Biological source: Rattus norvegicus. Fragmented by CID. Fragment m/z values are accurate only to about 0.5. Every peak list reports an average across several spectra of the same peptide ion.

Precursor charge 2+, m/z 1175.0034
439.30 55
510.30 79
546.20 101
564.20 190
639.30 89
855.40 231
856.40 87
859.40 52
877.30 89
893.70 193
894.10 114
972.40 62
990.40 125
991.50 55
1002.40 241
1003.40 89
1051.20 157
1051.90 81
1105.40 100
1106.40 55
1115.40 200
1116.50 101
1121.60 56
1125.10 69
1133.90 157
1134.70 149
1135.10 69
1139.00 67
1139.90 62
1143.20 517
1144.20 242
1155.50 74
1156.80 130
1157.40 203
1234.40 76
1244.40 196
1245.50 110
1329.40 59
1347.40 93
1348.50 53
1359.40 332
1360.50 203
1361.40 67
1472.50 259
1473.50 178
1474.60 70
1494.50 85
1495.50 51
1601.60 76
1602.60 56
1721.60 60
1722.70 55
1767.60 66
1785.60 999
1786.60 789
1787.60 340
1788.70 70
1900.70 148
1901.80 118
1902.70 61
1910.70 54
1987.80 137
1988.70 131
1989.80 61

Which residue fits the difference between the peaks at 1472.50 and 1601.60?
The difference is 129.10, which corresponds to glutamate (E), residue mass 129.04.

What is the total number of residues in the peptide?
The peptide is 20 residues long.

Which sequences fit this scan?
M[+15.9949]TLSDPSELDELM[+15.9949]SEEAYEK
Certainty: high

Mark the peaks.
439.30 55 y3
510.30 79 y4
546.20 101 b5-H2O
564.20 190 b5
639.30 89 y5
855.40 231 y7
856.40 87 y7 iso1
859.40 52 b8-H2O
877.30 89 b8
893.70 193 y15^2
894.10 114 ?
972.40 62 b9-H2O
990.40 125 b9
991.50 55 b9 iso1
1002.40 241 y8
1003.40 89 y8 iso1
1051.20 157 y18^2
1051.90 81 ?
1105.40 100 b10
1106.40 55 b10 iso1
1115.40 200 y9
1116.50 101 y9 iso1
1121.60 56 ?
1125.10 69 ?
1133.90 157 ?
1134.70 149 ?
1135.10 69 ?
1139.00 67 ?
1139.90 62 ?
1143.20 517 ?
1144.20 242 ?
1155.50 74 ?
1156.80 130 ?
1157.40 203 ?
1234.40 76 b11
1244.40 196 y10
1245.50 110 y10 iso1
1329.40 59 b12-H2O
1347.40 93 b12
1348.50 53 b12 iso1
1359.40 332 y11
1360.50 203 y11 iso1
1361.40 67 ?
1472.50 259 y12
1473.50 178 y12 iso1
1474.60 70 ?
1494.50 85 b13
1495.50 51 b13 iso1
1601.60 76 y13
1602.60 56 y13 iso1
1721.60 60 ?
1722.70 55 ?
1767.60 66 y15-H2O
1785.60 999 y15
1786.60 789 y15 iso1
1787.60 340 ?
1788.70 70 ?
1900.70 148 y16
1901.80 118 y16 iso1
1902.70 61 ?
1910.70 54 b17
1987.80 137 y17
1988.70 131 y17 iso1
1989.80 61 ?

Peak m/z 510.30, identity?
You are looking at y4 at m/z 510.30, which corresponds to the last 4 residues (AYEK), charge 1+.

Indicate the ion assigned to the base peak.
The peak at m/z 1785.60 comes from y15, that is, the last 15 residues (PSELDELMSEEAYEK), charge 1+.